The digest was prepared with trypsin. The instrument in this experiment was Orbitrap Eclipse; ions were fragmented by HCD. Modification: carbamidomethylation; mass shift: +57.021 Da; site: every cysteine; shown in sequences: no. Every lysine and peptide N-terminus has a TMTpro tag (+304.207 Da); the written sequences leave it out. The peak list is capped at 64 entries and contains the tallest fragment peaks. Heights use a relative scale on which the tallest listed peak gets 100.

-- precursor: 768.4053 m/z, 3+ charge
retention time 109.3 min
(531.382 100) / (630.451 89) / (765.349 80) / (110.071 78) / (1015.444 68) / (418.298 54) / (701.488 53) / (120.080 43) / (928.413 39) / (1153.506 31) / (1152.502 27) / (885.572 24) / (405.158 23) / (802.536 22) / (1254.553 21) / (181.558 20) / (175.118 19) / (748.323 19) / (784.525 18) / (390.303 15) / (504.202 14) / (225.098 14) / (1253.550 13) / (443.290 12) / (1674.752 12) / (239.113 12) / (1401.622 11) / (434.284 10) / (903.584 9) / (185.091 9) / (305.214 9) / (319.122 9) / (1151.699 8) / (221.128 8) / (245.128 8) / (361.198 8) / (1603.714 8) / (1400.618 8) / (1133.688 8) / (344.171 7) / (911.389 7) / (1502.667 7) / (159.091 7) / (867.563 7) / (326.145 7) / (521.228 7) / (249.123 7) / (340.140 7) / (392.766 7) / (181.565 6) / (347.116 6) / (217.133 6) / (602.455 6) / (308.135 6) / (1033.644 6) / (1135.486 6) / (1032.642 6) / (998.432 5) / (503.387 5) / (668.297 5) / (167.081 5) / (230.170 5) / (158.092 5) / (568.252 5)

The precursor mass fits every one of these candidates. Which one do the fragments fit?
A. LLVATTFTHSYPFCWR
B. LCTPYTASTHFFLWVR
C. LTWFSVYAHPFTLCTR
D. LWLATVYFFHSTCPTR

The answer is A. Matched b and y ion counts: 17 for A, 2 for B, 2 for C and 4 for D.

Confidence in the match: very high, 99%
Marked peaks: y1 = 175.118 | y2 = 361.198 | y3 = 521.228 | y4 = 668.297 | y5 = 765.349 | y6 = 928.413 | y7 = 1015.444 | y8 = 1152.502 | y9 = 1253.550 | y10 = 1400.618 | b1 = 418.298 | b2 = 531.382 | b3 = 630.451 | b4 = 701.488 | b5 = 802.536 | b6 = 903.584 | b8 = 1151.699 | y1-NH3 = 158.092 | y2-NH3 = 344.171 | y3-NH3 = 504.202 | y5-NH3 = 748.323 | y6-NH3 = 911.389 | y8-NH3 = 1135.486 | b5-H2O = 784.525 | b6-H2O = 885.572 | b7-H2O = 1032.642 | b8-H2O = 1133.688 | a1 = 390.303 | a2 = 503.387 | a3 = 602.455 | internal PF-CO = 217.133 | internal TF-CO = 221.128 | internal HS = 225.098 | internal TH = 239.113 | internal PF = 245.128 | internal TF = 249.123 | internal THS-H2O = 308.135 | internal CW-CO = 319.122 | internal THS = 326.145 | internal CW = 347.116 | internal PFC = 405.158 | immonium H = 110.071 | immonium F = 120.080 | immonium W = 159.091 | cleaved tag = 305.214 | b7-H2O isotope = 1033.644 | y8 isotope = 1153.506 | y10 isotope = 1401.622